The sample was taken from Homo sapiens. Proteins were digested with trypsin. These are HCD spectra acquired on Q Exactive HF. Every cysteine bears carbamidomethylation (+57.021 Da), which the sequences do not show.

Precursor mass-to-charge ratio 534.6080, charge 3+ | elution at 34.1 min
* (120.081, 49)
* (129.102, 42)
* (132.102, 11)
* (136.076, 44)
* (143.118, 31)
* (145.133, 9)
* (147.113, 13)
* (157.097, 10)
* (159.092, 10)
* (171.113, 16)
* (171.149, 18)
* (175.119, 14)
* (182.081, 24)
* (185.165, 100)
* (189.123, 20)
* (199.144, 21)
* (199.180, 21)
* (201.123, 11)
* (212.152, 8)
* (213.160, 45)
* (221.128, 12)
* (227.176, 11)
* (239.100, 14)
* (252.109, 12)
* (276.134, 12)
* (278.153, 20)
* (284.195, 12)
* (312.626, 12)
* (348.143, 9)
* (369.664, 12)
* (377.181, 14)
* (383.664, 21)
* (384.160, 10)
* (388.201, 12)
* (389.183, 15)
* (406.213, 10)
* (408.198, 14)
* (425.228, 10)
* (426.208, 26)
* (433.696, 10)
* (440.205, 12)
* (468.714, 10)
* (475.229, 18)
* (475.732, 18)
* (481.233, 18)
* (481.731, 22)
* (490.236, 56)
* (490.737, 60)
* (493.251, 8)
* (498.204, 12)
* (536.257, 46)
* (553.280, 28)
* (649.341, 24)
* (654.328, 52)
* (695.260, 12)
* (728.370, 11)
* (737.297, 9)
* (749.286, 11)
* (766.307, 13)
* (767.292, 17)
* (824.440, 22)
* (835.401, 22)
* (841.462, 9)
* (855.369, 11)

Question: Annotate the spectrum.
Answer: Imm-F = 120.081, a1 = 129.102, y1 = 147.113, b1 = 157.097, y2 = 278.153, TFQ internal = 377.181, y3-H2O = 388.201, y3-NH3 = 389.183, y3 = 406.213, b3 = 408.198, NHQL internal = 493.251, b4 = 536.257, y4 = 553.280, b5 = 649.341, y5 = 654.328, y7 = 824.440, b7 = 835.401

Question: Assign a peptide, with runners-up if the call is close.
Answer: [+43.0058]-LNHQLEGLTFQMK
Probability correct: 0.90